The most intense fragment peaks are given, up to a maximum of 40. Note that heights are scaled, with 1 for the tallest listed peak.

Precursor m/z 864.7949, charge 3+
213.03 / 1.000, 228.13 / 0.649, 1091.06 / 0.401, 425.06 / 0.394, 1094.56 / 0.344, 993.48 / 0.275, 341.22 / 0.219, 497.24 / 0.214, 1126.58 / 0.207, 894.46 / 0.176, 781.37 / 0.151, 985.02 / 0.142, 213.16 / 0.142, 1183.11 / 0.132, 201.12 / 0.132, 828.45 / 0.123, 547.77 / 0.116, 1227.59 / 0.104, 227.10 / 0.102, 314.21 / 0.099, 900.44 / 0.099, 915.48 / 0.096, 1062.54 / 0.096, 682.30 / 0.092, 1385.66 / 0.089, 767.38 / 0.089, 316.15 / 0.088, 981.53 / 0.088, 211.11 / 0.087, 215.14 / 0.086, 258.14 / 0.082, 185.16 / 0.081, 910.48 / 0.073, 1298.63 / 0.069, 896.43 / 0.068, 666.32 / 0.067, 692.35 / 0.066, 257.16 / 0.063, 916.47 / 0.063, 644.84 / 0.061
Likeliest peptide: VQIAPDSGGLPDRSVSITGGPEAIQK, probability 60%
Interpreted peaks:
211.11  b2-NH3
228.13  b2
257.16  y2-H2O
258.14  y2-NH3
341.22  b3
644.84  b13-H2O 2+
985.02  y20 2+
1091.06  y22 2+
1126.58  y23 2+
1183.11  y24 2+

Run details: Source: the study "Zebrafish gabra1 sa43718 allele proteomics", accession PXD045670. Organism: Danio rerio. Sample conditions: material: whole brain homogenate. The peptides result from digestion with trypsin. Spectra were acquired on Q Exactive.